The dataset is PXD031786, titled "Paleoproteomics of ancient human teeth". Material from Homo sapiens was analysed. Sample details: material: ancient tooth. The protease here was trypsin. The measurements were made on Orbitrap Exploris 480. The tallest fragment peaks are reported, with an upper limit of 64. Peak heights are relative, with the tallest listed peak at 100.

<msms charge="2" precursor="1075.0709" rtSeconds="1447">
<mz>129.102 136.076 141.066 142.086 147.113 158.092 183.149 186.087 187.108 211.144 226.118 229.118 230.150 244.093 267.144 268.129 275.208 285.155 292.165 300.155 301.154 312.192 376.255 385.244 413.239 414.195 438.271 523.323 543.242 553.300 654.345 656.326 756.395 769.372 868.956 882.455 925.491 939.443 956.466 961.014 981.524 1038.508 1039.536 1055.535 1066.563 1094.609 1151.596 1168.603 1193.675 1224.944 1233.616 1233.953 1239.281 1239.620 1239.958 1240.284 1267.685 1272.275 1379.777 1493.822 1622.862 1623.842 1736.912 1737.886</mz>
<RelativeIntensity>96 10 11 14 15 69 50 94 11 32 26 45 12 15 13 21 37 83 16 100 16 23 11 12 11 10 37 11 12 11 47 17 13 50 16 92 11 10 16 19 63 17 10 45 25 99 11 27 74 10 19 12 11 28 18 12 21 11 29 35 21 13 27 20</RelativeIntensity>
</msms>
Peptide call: IDALNENK[Carboxymethyl]VLVLDTDYKK (medium)
Measured neutral mass: 2148.127 Da
Annotation: 147.113 [y1]; 275.208 [y2]; 438.271 [y3]; 553.300 [y4]; 654.345 [y5]; 769.372 [y6]; 882.455 [y7]; 981.524 [y8]; 1094.609 [y9]; 1193.675 [y10]; 1379.777 [y11]; 1493.822 [y12]; 1622.862 [y13]; 1736.912 [y14]; 868.956 [y14++]; 925.491 [y15++]; 961.014 [y16++]; 229.118 [b2]; 300.155 [b3]; 413.239 [b4]; 656.326 [b6]; 956.466 [b8]; 1055.535 [b9]; 1267.685 [b11]; 129.102 [y1-H2O]; 939.443 [b8-NH3]; 1038.508 [b9-NH3]; 1151.596 [b10-NH3]; 385.244 [a4]; 1066.563 [prec-NH3++]; 244.093 [internal-NE]; 292.165 [internal-YK]; 414.195 [internal-DALN]; 136.076 [imm Y]